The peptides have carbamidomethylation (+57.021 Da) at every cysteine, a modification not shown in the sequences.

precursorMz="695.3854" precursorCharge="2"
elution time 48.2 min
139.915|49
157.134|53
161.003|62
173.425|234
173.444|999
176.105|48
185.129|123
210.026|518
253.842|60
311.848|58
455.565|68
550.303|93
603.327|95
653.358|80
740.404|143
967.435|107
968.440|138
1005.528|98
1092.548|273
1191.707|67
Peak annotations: 157.13 = a2, 185.13 = b2, 603.33 = y11²⁺, 740.40 = y6, 1005.53 = y9, 1092.55 = y10
Top hit: ALISGAHSLEHVR
Posterior probability: 90%
Mods: none; Calculated monoisotopic mass: 1388.7524 Da; Intensity explained: 23%; Protein match: Tudor domain-containing protein 6 (Tdrd6, P61407); Protein positions: 840-852; Residues the ladder does not order: A1-L2, G5-H7, S8-R13

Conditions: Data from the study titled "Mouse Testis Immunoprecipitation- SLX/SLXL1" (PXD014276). Organism of origin: Mus musculus. Sample details: material: testis lysate; treatment: SLX/SLXL1 antibody immunoprecipitation. The peptides result from digestion with trypsin. Fragmentation technique: HCD.